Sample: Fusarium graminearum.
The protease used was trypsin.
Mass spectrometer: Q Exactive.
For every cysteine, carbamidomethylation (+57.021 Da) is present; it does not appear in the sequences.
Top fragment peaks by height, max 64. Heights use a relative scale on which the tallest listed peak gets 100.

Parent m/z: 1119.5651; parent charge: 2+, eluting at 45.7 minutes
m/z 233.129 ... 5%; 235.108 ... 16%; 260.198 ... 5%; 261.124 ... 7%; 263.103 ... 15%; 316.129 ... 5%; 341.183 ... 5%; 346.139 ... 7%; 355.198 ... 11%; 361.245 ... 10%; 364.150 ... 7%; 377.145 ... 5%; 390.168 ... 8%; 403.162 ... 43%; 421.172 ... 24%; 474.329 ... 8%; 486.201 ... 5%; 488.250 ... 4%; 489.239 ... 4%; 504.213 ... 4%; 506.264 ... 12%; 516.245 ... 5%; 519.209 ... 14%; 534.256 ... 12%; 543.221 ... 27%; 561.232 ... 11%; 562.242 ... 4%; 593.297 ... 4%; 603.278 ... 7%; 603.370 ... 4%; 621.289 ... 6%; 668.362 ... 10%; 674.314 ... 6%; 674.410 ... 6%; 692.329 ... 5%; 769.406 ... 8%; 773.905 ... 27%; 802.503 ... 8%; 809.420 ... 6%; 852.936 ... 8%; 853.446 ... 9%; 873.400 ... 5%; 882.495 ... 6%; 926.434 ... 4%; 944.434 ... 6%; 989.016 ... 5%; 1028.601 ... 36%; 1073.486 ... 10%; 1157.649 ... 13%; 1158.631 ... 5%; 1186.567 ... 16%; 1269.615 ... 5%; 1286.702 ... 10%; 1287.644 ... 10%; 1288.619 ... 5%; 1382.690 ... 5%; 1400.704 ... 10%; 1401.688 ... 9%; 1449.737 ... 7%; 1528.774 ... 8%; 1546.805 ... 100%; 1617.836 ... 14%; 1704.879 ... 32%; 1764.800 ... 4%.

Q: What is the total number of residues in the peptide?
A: 20 residues long.

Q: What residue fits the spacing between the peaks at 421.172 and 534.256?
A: Gap 113.084: leucine or isoleucine (L/I), residue mass 113.084.

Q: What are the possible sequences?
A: DFTGISAPYEEPEKAEITIK
How sure: very high, 99%

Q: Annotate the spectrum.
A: int. PY-CO at 233.129, a2 at 235.108, y2 at 260.198, int. PY at 261.124, b2 at 263.103, b3-H2O at 346.139, int. PEK at 355.198, y3 at 361.245, b3 at 364.150, int. PYE at 390.168, b4-H2O at 403.162, b4 at 421.172, y4 at 474.329, a5 at 506.264, b5-H2O at 516.245, int. PYEE at 519.209, b5 at 534.256, a6 at 593.297, b6-H2O at 603.278, y5 at 603.370, b6 at 621.289, int. PEKAEI at 668.362, b7-H2O at 674.314, y6 at 674.410, b7 at 692.329, y13++ at 773.905, y7 at 802.503, y14++ at 809.420, y15++ at 852.936, y9 at 1028.601, y10 at 1157.649, y12 at 1449.737, y13 at 1546.805, y14 at 1617.836, y15 at 1704.879, b16 at 1764.800

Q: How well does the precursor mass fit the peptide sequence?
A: Error +2.4 ppm vs. calculated m/z 1119.5624.

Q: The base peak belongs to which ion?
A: The ion at m/z 1546.805 is y13, corresponding to the last 13 residues (PYEEPEKAEITIK), charge 1+.

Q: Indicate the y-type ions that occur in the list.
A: y2, y3, y4, y5, y6, y7, y9, y10, y12, y13, y14 and y15.

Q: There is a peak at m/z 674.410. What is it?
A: Identity of m/z 674.410: y6 - the last 6 residues (AEITIK), charge 1+.